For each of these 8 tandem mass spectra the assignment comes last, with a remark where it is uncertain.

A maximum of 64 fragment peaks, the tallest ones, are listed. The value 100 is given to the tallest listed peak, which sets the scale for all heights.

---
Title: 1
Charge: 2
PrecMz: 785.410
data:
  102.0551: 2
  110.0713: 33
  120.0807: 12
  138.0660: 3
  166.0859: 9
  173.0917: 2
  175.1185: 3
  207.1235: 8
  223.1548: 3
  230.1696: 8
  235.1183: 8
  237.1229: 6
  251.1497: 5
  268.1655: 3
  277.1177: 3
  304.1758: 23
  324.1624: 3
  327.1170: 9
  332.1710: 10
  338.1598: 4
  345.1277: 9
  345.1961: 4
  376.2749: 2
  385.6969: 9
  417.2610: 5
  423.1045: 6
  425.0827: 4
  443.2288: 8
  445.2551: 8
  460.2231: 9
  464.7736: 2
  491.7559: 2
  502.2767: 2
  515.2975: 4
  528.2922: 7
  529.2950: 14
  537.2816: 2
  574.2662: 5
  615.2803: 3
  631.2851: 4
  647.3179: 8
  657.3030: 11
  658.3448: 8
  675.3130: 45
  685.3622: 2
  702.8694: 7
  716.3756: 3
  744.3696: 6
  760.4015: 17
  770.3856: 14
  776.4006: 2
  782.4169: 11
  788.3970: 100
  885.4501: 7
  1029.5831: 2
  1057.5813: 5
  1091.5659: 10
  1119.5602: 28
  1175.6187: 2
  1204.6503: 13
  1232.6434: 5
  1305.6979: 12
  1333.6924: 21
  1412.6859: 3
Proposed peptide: [+229.1629]-DDNTLPPHLTAF
Match confidence: firm
Fragment matches: 166.0859 y1, 237.1229 y2, 685.3622 y6, 782.4169 y7, 345.1961 b1, 460.2231 b2, 574.2662 b3, 675.3130 b4, 788.3970 b5, 885.4501 b6, 1119.5602 b8, 1232.6434 b9, 1333.6924 b10, 702.8694 b11^2, 657.3030 b4-18, 770.3856 b5-18, 658.3448 b10-18^2, 647.3179 a4, 760.4015 a5, 1091.5659 a8, 1204.6503 a9, 1305.6979 a10, 776.4006 p-18^2, 173.0917 TA internal, 207.1235 PH-28 internal, 223.1548 HL-28 internal, 235.1183 PH internal, 251.1497 HL internal, 332.1710 PPH internal, 445.2551 LPPH internal, 110.0713 immonium H, 120.0807 immonium F, 230.1696 intact tag

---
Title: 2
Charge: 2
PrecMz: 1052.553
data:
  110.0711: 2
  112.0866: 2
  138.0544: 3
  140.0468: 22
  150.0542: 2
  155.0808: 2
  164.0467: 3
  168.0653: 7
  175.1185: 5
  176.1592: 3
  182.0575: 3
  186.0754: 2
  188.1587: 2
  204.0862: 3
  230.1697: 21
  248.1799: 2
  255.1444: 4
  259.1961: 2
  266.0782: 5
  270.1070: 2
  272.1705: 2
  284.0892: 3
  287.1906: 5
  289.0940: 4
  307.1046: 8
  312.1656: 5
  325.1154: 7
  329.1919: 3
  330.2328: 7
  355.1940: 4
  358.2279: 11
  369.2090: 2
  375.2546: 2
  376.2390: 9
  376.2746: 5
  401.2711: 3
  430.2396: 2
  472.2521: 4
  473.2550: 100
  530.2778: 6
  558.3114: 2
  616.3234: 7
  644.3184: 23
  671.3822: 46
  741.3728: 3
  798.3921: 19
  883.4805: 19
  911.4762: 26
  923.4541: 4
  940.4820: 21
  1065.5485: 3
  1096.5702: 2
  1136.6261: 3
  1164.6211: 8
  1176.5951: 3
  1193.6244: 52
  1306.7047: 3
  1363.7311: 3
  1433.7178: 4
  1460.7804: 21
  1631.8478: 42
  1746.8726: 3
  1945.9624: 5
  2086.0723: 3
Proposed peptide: [+229.1629]-GAN[+0.9840]GNPGIPGVPGDAGLTGPR
Match confidence: firm
Fragment matches: 175.1185 y1, 272.1705 y2, 329.1919 y3, 430.2396 y4, 671.3822 y7, 940.4820 y10, 1096.5702 y12, 1193.6244 y13, 1306.7047 y14, 1363.7311 y15, 1460.7804 y16, 1631.8478 y18, 1746.8726 y19, 287.1906 b1, 358.2279 b2, 473.2550 b3, 530.2778 b4, 644.3184 b5, 741.3728 b6, 798.3921 b7, 911.4762 b8, 1065.5485 b10, 1164.6211 b11, 1433.7178 b14, 255.1444 y2-17, 312.1656 y3-17, 923.4541 y10-17, 1176.5951 y13-17, 259.1961 a1, 330.2328 a2, 616.3234 a5, 883.4805 a8, 1136.6261 a11, 155.0808 PG internal, 270.1070 PGD internal, 112.0866 immonium R-17, 230.1697 intact tag

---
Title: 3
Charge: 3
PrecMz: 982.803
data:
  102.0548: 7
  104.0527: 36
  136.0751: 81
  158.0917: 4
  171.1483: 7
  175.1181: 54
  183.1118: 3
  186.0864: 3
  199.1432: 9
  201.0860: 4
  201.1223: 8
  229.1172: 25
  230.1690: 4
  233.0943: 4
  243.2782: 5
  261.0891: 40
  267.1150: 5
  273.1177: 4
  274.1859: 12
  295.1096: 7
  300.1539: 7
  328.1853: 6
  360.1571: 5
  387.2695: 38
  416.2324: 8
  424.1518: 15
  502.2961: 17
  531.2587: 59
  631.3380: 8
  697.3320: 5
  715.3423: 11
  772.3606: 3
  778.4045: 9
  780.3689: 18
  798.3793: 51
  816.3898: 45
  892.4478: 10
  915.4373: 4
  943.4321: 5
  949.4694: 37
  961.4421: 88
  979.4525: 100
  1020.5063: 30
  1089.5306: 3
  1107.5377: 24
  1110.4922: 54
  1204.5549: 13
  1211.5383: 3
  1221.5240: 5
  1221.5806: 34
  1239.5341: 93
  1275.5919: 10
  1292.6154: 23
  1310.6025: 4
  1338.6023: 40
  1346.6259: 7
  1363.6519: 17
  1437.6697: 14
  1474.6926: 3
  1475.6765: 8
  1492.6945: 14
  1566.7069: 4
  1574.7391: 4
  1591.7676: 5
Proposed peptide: [+229.1629]-ADDPSTYM[+15.9949]EVVEAANSAGNFEDLVR at M+1
Match confidence: good
Fragment matches: 175.1181 y1, 274.1859 y2, 387.2695 y3, 502.2961 y4, 631.3380 y5, 778.4045 y6, 892.4478 y7, 949.4694 y8, 1020.5063 y9, 1107.5377 y10, 1221.5806 y11, 1292.6154 y12, 1363.6519 y13, 1492.6945 y14, 1591.7676 y15, 416.2324 b2, 531.2587 b3, 715.3423 b5, 816.3898 b6, 979.4525 b7, 158.0917 y1-17, 1089.5306 y10-18, 1204.5549 y11-17, 1275.5919 y12-17, 1346.6259 y13-17, 1474.6926 y14-18, 1475.6765 y14-17, 1574.7391 y15-17, 697.3320 b5-18, 798.3793 b6-18, 961.4421 b7-18, 171.1483 VV-28 internal, 186.0864 AN internal, 199.1432 VV internal, 201.0860 EA internal, 201.1223 EV-28 internal, 229.1172 EV internal, 273.1177 ANS internal, 300.1539 VEA internal, 328.1853 EVV internal, 102.0548 immonium E, 104.0527 immonium M, 136.0751 immonium Y, 230.1690 intact tag

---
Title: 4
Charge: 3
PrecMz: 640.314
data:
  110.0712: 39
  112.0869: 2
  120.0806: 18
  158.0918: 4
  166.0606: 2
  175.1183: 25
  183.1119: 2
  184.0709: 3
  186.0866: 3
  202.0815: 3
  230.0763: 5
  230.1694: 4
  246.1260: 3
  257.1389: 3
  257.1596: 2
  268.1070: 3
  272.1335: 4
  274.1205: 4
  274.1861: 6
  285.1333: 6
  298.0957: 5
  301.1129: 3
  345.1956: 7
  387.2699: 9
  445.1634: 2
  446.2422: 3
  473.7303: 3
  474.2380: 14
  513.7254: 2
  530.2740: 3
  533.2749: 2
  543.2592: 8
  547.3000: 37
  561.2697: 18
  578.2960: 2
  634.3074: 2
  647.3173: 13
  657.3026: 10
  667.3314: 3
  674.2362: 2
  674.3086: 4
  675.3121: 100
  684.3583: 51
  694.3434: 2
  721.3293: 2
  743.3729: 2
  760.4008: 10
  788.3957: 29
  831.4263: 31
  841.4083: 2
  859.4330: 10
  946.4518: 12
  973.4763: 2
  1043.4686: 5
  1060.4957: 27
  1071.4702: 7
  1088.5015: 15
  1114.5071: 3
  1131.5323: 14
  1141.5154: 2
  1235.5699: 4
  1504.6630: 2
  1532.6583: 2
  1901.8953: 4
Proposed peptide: [+229.1629]-DESNLANN[+0.9840]FHC[+57.0215]LVR
Match confidence: firm
Fragment matches: 175.1183 y1, 274.1861 y2, 387.2699 y3, 547.3000 y4, 684.3583 y5, 831.4263 y6, 946.4518 y7, 473.7303 y7^2, 1060.4957 y8, 1131.5323 y9, 345.1956 b1, 474.2380 b2, 561.2697 b3, 675.3121 b4, 788.3957 b5, 859.4330 b6, 973.4763 b7, 1088.5015 b8, 1235.5699 b9, 1532.6583 b11, 158.0918 y1-17, 257.1596 y2-17, 530.2740 y4-17, 667.3314 y5-17, 1043.4686 y8-17, 1114.5071 y9-17, 543.2592 b3-18, 657.3026 b4-18, 1071.4702 b8-17, 446.2422 a2, 533.2749 a3, 647.3173 a4, 760.4008 a5, 1504.6630 a11, 634.3074 p-18^3, 184.0709 SN-18 internal, 186.0866 AN internal, 202.0815 SN internal, 230.0763 NN[+0.9840] internal, 246.1260 C[+57.0215]L-28 internal, 257.1389 FH-28 internal, 274.1205 C[+57.0215]L internal, 285.1333 FH internal, 298.0957 HC[+57.0215] internal, 301.1129 ANN[+0.9840] internal, 445.1634 FHC[+57.0215] internal, 110.0712 immonium H, 112.0869 immonium R-17, 120.0806 immonium F, 230.1694 intact tag

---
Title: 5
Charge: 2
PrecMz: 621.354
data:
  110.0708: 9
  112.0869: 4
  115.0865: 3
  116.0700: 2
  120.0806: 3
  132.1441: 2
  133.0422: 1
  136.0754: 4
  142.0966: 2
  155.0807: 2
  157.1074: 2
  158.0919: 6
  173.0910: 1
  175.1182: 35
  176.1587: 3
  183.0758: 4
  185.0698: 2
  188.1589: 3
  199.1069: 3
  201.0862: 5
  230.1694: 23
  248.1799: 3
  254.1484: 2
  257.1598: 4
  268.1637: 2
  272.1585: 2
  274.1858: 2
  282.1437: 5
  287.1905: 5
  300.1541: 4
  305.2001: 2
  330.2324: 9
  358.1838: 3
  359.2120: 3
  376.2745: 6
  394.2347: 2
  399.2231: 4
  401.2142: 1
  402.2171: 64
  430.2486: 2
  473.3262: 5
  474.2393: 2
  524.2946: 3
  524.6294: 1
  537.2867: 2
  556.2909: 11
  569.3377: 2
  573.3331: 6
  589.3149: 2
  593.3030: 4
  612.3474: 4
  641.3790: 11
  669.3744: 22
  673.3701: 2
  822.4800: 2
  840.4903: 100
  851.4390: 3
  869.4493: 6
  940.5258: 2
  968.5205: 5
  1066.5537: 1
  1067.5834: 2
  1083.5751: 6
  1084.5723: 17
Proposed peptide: [+229.1629]-GDPGIP[+15.9949]SVVR
Match confidence: fair
Fragment matches: 175.1182 y1, 274.1858 y2, 573.3331 y5, 840.4903 y8, 287.1905 b1, 402.2171 b2, 556.2909 b4, 669.3744 b5, 869.4493 b7, 968.5205 b8, 1067.5834 b9, 157.1074 y1-18, 158.0919 y1-17, 257.1598 y2-17, 822.4800 y8-18, 851.4390 b7-18, 641.3790 a5, 940.5258 a8, 612.3474 p-18^2, 155.0807 PG internal, 173.0910 P[+15.9949]S-28 internal, 183.0758 P[+15.9949]S-18 internal, 201.0862 P[+15.9949]S internal, 268.1637 PGI internal, 282.1437 P[+15.9949]SV-18 internal, 300.1541 P[+15.9949]SV internal, 399.2231 P[+15.9949]SVV internal, 112.0869 immonium R-17, 230.1694 intact tag

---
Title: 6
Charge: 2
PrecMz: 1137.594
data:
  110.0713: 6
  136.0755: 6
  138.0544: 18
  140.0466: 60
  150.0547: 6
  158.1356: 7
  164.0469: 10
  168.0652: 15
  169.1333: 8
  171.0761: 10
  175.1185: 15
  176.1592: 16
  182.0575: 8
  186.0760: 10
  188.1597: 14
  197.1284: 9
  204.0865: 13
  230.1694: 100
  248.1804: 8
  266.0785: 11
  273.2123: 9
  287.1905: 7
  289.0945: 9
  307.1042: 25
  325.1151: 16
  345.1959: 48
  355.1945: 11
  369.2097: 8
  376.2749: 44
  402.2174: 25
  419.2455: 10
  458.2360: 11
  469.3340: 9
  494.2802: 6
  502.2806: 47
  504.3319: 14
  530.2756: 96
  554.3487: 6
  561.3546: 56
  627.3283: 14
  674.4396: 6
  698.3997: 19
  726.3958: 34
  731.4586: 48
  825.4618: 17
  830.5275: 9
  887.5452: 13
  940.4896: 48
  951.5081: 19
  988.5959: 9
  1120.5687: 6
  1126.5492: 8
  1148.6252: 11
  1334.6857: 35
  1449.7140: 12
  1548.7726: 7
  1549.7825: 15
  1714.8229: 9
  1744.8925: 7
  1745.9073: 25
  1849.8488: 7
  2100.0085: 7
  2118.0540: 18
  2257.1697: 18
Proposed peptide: [+229.1629]-DGQPVVN[+0.9840]GEC[+57.0215]TGVGIGQK[+229.1629]
Match confidence: firm
Fragment matches: 376.2749 y1, 504.3319 y2, 561.3546 y3, 674.4396 y4, 731.4586 y5, 830.5275 y6, 887.5452 y7, 988.5959 y8, 1148.6252 y9, 1334.6857 y11, 1449.7140 y12, 1548.7726 y13, 1744.8925 y15, 345.1959 b1, 402.2174 b2, 530.2756 b3, 627.3283 b4, 726.3958 b5, 825.4618 b6, 940.4896 b7, 1126.5492 b9, 502.2806 a3, 698.3997 a5, 169.1333 PV-28 internal, 197.1284 PV internal, 230.1694 intact tag

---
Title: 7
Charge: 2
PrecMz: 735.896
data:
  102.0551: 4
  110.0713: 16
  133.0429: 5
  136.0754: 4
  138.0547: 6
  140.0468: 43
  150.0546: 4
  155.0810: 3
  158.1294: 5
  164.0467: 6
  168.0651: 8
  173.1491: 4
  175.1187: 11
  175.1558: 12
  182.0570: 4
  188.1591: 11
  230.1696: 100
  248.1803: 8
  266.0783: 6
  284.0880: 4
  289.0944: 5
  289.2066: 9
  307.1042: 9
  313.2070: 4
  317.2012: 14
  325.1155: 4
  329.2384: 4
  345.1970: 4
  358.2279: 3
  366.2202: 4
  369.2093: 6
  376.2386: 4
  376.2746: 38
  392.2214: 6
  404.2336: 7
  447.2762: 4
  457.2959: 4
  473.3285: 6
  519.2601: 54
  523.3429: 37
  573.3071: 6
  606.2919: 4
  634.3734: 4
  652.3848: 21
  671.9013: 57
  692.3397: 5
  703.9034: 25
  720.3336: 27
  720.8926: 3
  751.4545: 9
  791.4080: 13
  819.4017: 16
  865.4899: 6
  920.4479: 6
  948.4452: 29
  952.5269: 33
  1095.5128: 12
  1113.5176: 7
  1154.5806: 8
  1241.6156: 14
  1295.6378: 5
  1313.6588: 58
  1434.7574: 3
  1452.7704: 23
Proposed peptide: [+229.1629]-SSDSNVEFK[+229.1629]
Match confidence: firm
Fragment matches: 376.2746 y1, 523.3429 y2, 652.3848 y3, 751.4545 y4, 865.4899 y5, 952.5269 y6, 1154.5806 y8, 317.2012 b1, 404.2336 b2, 519.2601 b3, 606.2919 b4, 720.3336 b5, 819.4017 b6, 948.4452 b7, 1095.5128 b8, 634.3734 y3-18, 289.2066 a1, 692.3397 a5, 791.4080 a6, 920.4479 a7, 102.0551 immonium E, 230.1696 intact tag

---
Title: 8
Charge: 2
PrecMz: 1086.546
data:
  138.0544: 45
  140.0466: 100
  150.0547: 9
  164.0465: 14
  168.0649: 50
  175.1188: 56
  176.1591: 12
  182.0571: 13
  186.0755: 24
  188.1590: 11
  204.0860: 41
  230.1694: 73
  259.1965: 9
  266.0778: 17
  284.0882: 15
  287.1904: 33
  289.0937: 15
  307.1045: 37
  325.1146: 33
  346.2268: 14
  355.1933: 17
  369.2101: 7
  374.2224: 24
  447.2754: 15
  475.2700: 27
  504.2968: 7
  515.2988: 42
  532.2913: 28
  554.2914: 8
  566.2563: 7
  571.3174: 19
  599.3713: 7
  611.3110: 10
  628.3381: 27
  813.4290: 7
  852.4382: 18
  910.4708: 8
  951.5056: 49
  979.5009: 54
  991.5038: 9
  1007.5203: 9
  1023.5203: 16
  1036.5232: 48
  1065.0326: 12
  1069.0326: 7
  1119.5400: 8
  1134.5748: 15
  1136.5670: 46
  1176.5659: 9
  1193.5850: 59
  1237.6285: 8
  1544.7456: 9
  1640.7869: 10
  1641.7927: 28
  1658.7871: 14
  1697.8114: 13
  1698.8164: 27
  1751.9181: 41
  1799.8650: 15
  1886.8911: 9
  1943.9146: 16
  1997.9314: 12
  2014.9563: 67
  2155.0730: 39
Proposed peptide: [+229.1629]-GLDGPSGPP[+15.9949]GTP[+15.9949]GQPGPP[+15.9949]GPR
Match confidence: speculative
Could also be: [+229.1629]-GLDGPSGPP[+15.9949]GTP[+15.9949]GQP[+15.9949]GPPGPR [speculative]; [+229.1629]-GLDGPSGPP[+15.9949]GTPGQP[+15.9949]GPP[+15.9949]GPR [speculative]
The doubt is over which residue is modified.
Fragment matches for the leading candidate: 175.1188 y1, 991.5038 y10, 287.1904 b1, 515.2988 b3, 813.4290 b7, 910.4708 b8, 1023.5203 b9, 1640.7869 y18-17, 259.1965 a1, 230.1694 intact tag

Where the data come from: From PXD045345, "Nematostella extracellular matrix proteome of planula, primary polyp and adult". Derived from Nematostella vectensis. The proteins underwent trypsin digestion. The measurements were made on Q Exactive.